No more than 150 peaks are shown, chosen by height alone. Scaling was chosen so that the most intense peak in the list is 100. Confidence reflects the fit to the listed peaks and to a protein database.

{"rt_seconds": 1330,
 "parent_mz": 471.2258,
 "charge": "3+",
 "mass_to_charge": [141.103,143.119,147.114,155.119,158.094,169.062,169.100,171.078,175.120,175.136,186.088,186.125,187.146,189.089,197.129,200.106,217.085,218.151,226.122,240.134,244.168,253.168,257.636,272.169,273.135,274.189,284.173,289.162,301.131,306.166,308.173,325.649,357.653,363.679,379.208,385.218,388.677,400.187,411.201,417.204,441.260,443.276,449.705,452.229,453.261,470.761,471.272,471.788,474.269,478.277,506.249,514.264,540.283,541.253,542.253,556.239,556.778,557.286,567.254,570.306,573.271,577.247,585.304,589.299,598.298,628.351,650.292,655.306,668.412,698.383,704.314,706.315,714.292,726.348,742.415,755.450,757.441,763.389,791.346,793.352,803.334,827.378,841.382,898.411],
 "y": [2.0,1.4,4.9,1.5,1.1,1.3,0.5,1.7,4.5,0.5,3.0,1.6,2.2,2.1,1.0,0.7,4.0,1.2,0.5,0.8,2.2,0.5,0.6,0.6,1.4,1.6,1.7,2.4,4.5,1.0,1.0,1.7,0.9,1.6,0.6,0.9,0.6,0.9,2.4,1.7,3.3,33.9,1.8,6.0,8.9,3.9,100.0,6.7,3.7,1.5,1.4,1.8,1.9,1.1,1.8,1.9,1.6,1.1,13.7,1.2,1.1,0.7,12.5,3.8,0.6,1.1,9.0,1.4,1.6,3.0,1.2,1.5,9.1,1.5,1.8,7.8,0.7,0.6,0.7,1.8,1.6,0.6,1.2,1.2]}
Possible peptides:
#1 [Carbamidomethyl]-KQEAAIM[Oxidation]DYNR (45%)
#2 K[Carbamidomethyl]QEAAIM[Oxidation]DYNR (40%)
From protein: Laminin subunit gamma-1 (LAMC1, P11047)
Taxon: Homo sapiens
Neutral mass: 1410.656 Da
Marked peaks, assuming the first: [(158.094, "y(1)-NH3"), (175.120, "y(1)"), (186.125, "b(1)"), (257.636, "b(4) 2+"), (289.162, "y(2)"), (325.649, "y(5)-CH4SO 2+"), (357.653, "y(5) 2+"), (400.187, "int. QEAA"), (449.705, "y(7) 2+"), (452.229, "y(3)"), (514.264, "b(4)"), (567.254, "y(4)"), (585.304, "b(5)"), (650.292, "y(5)-CH4SO"), (698.383, "b(6)"), (714.292, "y(5)"), (827.378, "y(6)"), (898.411, "y(7)")]

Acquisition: Taxon: Homo sapiens. Sample details: material: laser-microdissected glomeruli (FFPE kidney biopsy); clinical group: C3 glomerulonephritis. Digestion enzyme: trypsin.